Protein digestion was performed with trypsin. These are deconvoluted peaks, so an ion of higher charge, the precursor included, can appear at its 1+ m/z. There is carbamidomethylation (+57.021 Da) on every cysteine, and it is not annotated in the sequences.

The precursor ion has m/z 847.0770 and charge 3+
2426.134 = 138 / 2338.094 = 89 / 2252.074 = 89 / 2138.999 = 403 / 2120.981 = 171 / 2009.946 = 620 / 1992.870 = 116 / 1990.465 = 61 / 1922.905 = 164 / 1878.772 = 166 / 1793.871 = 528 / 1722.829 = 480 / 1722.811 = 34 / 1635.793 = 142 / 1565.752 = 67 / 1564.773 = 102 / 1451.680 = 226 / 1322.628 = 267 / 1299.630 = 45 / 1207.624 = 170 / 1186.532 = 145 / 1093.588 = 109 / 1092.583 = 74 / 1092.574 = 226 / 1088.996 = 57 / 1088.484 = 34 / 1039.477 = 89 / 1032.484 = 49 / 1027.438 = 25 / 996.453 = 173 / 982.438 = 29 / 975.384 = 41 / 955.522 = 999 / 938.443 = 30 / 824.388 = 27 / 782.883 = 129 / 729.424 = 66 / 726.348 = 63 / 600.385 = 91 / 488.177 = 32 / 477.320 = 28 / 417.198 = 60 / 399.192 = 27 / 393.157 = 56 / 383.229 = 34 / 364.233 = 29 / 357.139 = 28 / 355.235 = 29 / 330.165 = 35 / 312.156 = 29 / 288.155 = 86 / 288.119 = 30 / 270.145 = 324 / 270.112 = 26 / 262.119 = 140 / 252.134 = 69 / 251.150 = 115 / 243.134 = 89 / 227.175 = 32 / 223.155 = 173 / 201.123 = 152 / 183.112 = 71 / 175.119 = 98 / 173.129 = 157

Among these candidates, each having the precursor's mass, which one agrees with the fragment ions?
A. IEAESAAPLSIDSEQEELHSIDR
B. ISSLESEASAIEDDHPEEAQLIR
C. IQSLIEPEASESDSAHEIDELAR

B: ISSLESEASAIEDDHPEEAQLIR. Matching b and y ions: 4 for A, 21 for B and 2 for C.

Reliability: very strong
Assigned peaks: 175.119 y1; 600.385 y5; 729.424 y6; 955.522 y8; 1092.583 y9; 1207.624 y10; 1322.628 y11; 1451.680 y12; 726.348 y12(2+); 1564.773 y13; 782.883 y13(2+); 1635.793 y14; 1722.829 y15; 1793.871 y16; 1922.905 y17; 2009.946 y18; 2138.999 y19; 2252.074 y20; 2426.134 y22; 201.123 b2; 288.155 b3; 2120.981 y19-H2O; 183.112 b2-H2O; 270.145 b3-H2O; 383.229 b4-H2O; 1992.870 b19-H2O; 173.129 a2; 227.175 int(LI); 243.134 int(LE); 288.119 int(SEA); 312.156 int(SLE-H2O); 330.165 int(SLE); 355.235 int(QLI); 417.198 int(SSLE)